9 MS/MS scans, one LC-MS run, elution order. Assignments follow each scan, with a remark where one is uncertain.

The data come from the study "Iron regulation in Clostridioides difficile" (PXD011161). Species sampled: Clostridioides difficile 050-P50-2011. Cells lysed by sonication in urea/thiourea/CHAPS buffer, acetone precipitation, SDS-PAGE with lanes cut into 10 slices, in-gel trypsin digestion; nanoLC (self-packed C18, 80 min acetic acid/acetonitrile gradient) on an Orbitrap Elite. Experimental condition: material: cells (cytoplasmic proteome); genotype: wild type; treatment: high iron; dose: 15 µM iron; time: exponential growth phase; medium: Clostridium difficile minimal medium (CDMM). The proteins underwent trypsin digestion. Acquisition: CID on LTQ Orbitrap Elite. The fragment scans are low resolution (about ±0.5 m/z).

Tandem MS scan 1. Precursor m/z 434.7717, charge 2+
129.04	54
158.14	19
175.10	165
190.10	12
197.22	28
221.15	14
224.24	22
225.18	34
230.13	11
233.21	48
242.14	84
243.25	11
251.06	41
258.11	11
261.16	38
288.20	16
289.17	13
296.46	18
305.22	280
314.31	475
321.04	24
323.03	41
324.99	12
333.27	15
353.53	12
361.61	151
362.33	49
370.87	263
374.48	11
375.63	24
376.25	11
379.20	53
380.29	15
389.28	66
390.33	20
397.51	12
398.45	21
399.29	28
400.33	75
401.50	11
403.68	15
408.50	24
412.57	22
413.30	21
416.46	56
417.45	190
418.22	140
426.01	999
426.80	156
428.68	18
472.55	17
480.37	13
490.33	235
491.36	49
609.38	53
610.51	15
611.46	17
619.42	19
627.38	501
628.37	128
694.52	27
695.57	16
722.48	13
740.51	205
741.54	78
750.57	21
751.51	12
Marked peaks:
175.10  y1+
224.24  b2-H2O+
225.18  b2-NH3+
242.14  b2+
305.22  y5-H2O++
314.31  y5++
362.33  b3-NH3+
370.87  y6++
379.20  b3+
380.29  b3+ 13C
389.28  y3+
390.33  y3+ 13C
426.01  parent-H2O++
490.33  y4+
491.36  y4+ 13C
609.38  y5-H2O+
610.51  y5-H2O+ 13C
627.38  y5+
628.37  y5+ 13C
694.52  b6+
695.57  b6+ 13C
740.51  y6+
741.54  y6+ 13C
First choice: KLHTTLR (confident)
Precursor mass error: -0.2 ppm; Share of listed intensity explained: 71%; Bond coverage: 5 of 6; Order taken from the database: T5-L6

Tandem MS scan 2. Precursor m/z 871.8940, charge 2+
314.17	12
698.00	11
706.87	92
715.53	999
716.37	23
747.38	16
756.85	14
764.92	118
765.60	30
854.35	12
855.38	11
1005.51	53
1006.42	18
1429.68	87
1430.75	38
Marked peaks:
314.17  b3+
715.53  y12++
747.38  y6+
764.92  y13++
1005.51  y8+
1006.42  y8+ 13C
1429.68  y12+
1430.75  y12+ 13C
First choice: DVVPNNVEENNEQDK (probable)
Precursor mass error: -1.2 ppm; Share of listed intensity explained: 87%; Bond coverage: 4 of 14; Order taken from the database: D1-V2, P4-V7, N10-K15

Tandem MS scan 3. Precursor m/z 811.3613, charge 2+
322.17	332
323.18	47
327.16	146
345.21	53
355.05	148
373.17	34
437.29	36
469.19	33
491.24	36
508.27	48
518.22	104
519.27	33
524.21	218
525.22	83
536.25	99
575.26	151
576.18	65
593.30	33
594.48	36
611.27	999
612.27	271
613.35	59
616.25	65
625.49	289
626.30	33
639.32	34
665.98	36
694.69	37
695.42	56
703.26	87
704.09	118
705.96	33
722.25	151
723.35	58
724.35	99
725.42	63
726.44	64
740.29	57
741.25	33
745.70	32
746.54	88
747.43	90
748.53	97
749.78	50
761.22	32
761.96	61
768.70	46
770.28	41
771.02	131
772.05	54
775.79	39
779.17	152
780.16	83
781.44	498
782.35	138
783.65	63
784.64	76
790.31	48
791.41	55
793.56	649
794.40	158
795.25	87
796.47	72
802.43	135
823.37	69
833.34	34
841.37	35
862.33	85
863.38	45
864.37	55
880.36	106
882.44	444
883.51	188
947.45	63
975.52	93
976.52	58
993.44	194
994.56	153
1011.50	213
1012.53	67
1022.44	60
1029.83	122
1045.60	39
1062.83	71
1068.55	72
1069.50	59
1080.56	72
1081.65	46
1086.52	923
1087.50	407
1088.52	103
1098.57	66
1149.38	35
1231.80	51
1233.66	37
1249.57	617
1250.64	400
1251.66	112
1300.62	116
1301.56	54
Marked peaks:
322.17  y2+
345.21  a4+
373.17  b4+
437.29  y3+
508.27  a5+
518.22  b5-H2O+
524.21  y4+
525.22  y4+ 13C
536.25  b5+
575.26  b6-H2O+
576.18  b6-H2O+ 13C
611.27  y5+
612.27  y5+ 13C
625.49  y11++
703.26  y13++
722.25  b7-H2O+
723.35  b7-H2O+ 13C
724.35  y6+
740.29  b7+
741.25  b7+ 13C
781.44  y7+
782.35  y7+ 13C
802.43  parent-H2O++
823.37  b8-H2O+
841.37  b8+
864.37  y8-H2O+
880.36  b9-H2O+
882.44  y8+
883.51  y8+ 13C
993.44  b10-H2O+
994.56  b10-H2O+ 13C
1011.50  b10+
1068.55  y10-H2O+
1080.56  b11-H2O+
1081.65  b11-H2O+ 13C
1086.52  y10+
1087.50  y10+ 13C
1098.57  b11+
1249.57  y11+
1250.64  y11+ 13C
1300.62  b13+
1301.56  b13+ 13C
First choice: ESGVYGM[+15.9949]TGISSDFR (confident)
Precursor mass error: -0.6 ppm; Share of listed intensity explained: 65%; Bond coverage: 10 of 14; Order taken from the database: E1-S2, G3-V4, G6-M7, F14-R15

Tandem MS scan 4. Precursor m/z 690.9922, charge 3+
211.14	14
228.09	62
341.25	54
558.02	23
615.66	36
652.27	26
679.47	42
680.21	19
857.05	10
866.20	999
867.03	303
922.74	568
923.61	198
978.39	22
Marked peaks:
228.09  b2+
341.25  b3+
558.02  y10++
866.20  y15++
922.74  y16++
First choice: VQIPEQFDFKDDSNSSSK (possible)

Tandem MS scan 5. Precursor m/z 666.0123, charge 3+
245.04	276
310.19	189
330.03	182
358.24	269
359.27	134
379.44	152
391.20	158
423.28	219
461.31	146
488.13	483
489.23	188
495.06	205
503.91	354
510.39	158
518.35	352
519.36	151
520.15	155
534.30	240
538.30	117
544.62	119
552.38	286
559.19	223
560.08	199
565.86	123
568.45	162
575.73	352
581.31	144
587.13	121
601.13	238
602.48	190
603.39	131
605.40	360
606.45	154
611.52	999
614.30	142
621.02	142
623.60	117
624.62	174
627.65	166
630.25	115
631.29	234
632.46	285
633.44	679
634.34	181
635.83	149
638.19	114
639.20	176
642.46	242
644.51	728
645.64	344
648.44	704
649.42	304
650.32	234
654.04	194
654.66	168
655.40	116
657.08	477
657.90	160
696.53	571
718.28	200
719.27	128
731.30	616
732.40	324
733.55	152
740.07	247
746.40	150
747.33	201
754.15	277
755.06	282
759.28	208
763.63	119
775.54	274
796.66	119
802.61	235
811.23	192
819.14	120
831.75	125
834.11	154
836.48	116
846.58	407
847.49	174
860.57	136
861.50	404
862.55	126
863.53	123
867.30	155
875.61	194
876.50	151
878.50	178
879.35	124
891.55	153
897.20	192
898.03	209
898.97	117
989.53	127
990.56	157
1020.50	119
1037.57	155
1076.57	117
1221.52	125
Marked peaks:
461.31  y5+
518.35  y6+
519.36  y6+ 13C
575.73  b10++
605.40  y7+
606.45  y7+ 13C
611.52  b11++
644.51  y14++
696.53  b13++
718.28  y15++
740.07  b14++
775.54  y9+
831.75  y17++
846.58  y10+ or b17++
897.20  b18++
1020.50  b9-NH3+
1037.57  b9+
1221.52  b11+
First choice: GNYQVM[+15.9949]QSLIAIGSGGVTGK (probable)
Precursor mass error: +2.8 ppm; Share of listed intensity explained: 25%; Bond coverage: 10 of 19; Order taken from the database: G1-Y3, Q4-V5, Q7-L9, I12-G13, G16-T18, G19-K20

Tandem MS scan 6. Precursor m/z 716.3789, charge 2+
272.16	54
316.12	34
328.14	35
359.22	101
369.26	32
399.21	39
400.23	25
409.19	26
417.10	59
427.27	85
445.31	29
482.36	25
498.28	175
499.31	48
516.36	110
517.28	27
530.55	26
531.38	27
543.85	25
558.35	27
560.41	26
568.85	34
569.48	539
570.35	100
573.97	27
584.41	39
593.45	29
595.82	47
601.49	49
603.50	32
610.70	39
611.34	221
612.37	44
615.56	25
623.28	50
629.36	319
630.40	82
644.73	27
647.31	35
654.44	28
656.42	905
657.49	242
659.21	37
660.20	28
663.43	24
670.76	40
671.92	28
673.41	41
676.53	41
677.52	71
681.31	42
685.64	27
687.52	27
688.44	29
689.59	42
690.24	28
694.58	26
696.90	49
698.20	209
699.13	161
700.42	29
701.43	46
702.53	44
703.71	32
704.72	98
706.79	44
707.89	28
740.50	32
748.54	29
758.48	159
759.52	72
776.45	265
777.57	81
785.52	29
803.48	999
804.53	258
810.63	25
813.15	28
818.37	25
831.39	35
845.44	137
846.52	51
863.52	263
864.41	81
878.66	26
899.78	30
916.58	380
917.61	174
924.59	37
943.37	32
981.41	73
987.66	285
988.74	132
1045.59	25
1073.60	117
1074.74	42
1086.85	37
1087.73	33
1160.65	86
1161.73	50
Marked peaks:
272.16  y2+
328.14  b3-H2O+
359.22  y3+
427.27  b4-H2O+
445.31  b4+
498.28  b5-H2O+
516.36  b5+
517.28  b5+ 13C
569.48  y5+
570.35  y5+ 13C
611.34  b6-H2O+
612.37  b6-H2O+ 13C
629.36  b6+
630.40  b6+ 13C
656.42  y6+
657.49  y6+ 13C
758.48  b7-H2O+
759.52  b7-H2O+ 13C
776.45  b7+
777.57  b7+ 13C
785.52  y7-H2O+
803.48  y7+
804.53  y7+ 13C
845.44  b8-H2O+
846.52  b8-H2O+ 13C
863.52  b8+
864.41  b8+ 13C
916.58  y8+
917.61  y8+ 13C
987.66  y9+
988.74  y9+ 13C
1073.60  b10+
1074.74  b10+ 13C
1160.65  b11+
1161.73  b11+ 13C
First choice: ESEVALFSPISPR (confident)
Precursor mass error: +1.9 ppm; Share of listed intensity explained: 72%; Bond coverage: 7 of 12; Order taken from the database: E1-V4, P9-I10, P12-R13

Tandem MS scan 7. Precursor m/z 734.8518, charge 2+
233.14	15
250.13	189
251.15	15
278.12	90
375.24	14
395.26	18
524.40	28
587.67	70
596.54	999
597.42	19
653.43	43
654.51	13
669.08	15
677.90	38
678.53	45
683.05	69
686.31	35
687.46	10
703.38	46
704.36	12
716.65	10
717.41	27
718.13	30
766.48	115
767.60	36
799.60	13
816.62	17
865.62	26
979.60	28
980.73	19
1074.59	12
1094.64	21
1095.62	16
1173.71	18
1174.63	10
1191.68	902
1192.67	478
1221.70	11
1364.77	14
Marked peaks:
250.13  a2+
278.12  b2+
375.24  b3+
524.40  y4+
596.54  y10++
653.43  y5+
654.51  y5+ 13C
677.90  y11++
686.31  b6-NH3+
687.46  b6-NH3+ 13C
703.38  b6+
704.36  b6+ 13C
766.48  y6+
767.60  y6+ 13C
865.62  y7+
979.60  y8+
980.73  y8+ 13C
1074.59  b9+
1094.64  y9+
1095.62  y9+ 13C
1173.71  y10-H2O+
1191.68  y10+
1192.67  y10+ 13C
First choice: NYPDNVIEEFTK (confident)
Precursor mass error: +0.6 ppm; Share of listed intensity explained: 89%; Bond coverage: 9 of 11; Order taken from the database: F10-K12

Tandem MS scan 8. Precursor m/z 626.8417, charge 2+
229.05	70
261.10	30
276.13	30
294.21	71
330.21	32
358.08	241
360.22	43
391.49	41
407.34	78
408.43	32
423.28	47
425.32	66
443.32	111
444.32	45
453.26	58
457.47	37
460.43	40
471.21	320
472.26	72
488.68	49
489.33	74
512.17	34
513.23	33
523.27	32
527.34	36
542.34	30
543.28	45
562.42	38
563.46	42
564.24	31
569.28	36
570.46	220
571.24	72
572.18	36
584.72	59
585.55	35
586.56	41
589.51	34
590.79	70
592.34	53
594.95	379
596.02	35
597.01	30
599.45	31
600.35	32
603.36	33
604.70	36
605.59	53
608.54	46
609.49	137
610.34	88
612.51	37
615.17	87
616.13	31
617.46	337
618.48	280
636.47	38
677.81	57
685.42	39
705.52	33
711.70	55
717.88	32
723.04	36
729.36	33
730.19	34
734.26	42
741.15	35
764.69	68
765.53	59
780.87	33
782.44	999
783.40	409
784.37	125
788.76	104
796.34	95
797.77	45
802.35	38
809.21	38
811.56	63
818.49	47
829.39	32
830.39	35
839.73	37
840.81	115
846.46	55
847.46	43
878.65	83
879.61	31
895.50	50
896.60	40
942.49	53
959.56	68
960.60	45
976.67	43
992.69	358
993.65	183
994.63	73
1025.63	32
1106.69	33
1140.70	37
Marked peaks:
294.21  y2+
358.08  b3-NH3+
407.34  y3+
471.21  b4-H2O+
489.33  b4+
570.46  y9++
617.46  y5+
846.46  b7+
878.65  y7+
879.61  y7+ 13C
959.56  b8+
960.60  b8+ 13C
992.69  y8+
993.65  y8+ 13C
1106.69  b9+
First choice: IM[+15.9949]NNFPILFK (confident)
Precursor mass error: +0.2 ppm; Share of listed intensity explained: 27%; Bond coverage: 8 of 9; Order taken from the database: P6-I7

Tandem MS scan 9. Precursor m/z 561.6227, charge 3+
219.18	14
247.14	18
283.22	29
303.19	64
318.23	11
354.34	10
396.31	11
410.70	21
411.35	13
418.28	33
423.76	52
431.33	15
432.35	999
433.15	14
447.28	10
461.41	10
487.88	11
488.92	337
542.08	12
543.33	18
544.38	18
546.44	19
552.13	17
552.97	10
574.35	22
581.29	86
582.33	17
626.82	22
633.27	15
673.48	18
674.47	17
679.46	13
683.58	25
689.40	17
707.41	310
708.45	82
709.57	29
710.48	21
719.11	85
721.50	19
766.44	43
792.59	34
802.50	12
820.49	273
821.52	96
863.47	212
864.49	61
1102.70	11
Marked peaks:
303.19  y2+
410.70  b7++
418.28  y3+
432.35  y7++
488.92  y8++
581.29  y4+
582.33  y4+ 13C
626.82  y10++
683.58  y11++
707.41  b6+
708.45  b6+ 13C
719.11  y12++
766.44  y6+
792.59  y13++
820.49  b7+
821.52  b7+ 13C
863.47  y7+
864.49  y7+ 13C
First choice: VFAIEFLPGQYDQR (confident)
Precursor mass error: -0.1 ppm; Share of listed intensity explained: 85%; Bond coverage: 10 of 13; Order taken from the database: E5-F6, G9-Q10, Q13-R14